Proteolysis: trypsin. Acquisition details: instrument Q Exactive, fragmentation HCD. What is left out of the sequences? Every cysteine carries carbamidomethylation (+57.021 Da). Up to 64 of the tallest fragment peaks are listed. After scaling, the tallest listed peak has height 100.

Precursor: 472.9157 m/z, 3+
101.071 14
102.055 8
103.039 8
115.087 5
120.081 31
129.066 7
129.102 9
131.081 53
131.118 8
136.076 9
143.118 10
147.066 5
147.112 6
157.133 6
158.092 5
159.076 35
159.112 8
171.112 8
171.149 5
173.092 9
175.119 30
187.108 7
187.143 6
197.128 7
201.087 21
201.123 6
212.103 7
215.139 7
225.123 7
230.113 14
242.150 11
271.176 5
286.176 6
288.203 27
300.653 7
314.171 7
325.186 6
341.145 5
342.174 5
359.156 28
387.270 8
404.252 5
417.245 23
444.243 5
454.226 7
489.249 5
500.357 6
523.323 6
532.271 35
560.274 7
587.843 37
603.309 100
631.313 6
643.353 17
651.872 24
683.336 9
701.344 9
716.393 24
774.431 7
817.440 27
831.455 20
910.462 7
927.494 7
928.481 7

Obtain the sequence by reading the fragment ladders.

With a charge of 3+, the precursor at m/z 472.9157 amounts to 1415.725 Da as a neutral molecule.

y-ion ladder, read starting at the C-terminus, from H2O plus a proton (19.018):
y1 175.119: +156.101 = R
y2 288.203: +113.084 = L/I
y3 417.245: +129.042 = E
y4 532.271: +115.026 = D
y5 603.309: +71.038 = A
y6 716.393: +113.084 = L/I
y7 817.440: +101.047 = T
From the last y ion to the whole peptide (MH+): 599.29 = residues not identified by this step

Take a proton (1.007) as the start and read the b series from the N-terminus:
b2 159.076: +158.069 = a gap that fits A + S, or G + T (order open)
b3 230.113: +71.037 = A
b4 359.156: +129.043 = E
b 701.344: +342.188 = a gap that fits R + W (order open)

Given the precursor mass, the b ion at 359.156 and the y ion at 817.440 break bonds that are 241.14 apart: a gap that fits L/I + Q (order open)

These steps get as far as [158.069]AE[241.14]TLADELR, leaving the gaps open. L stands for leucine or isoleucine, which have the same mass.

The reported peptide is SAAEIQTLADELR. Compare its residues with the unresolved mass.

158.069: SA, 158.069 by calculation
241.14: IQ, 241.143 by calculation
Whole peptide: calculated 1415.726 Da, measured 1415.725.

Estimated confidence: very high
Peak assignments:
101.071,immonium Q
102.055,immonium E
131.081,a2
158.092,y1-NH3
159.076,b2
173.092,int. AE-CO
175.119,y1
187.143,int. TL-CO
197.128,int. TL-H2O
201.087,int. AE
212.103,b3-H2O
215.139,int. TL
230.113,b3
242.150,int. IQ
271.176,y2-NH3
286.176,int. TLA
288.203,y2
314.171,int. AEI
341.145,b4-H2O
359.156,b4
417.245,y3
454.226,b5-H2O
532.271,y4
603.309,y5
683.336,b7-H2O
701.344,b7
716.393,y6
817.440,y7
927.494,y8-H2O
928.481,y8-NH3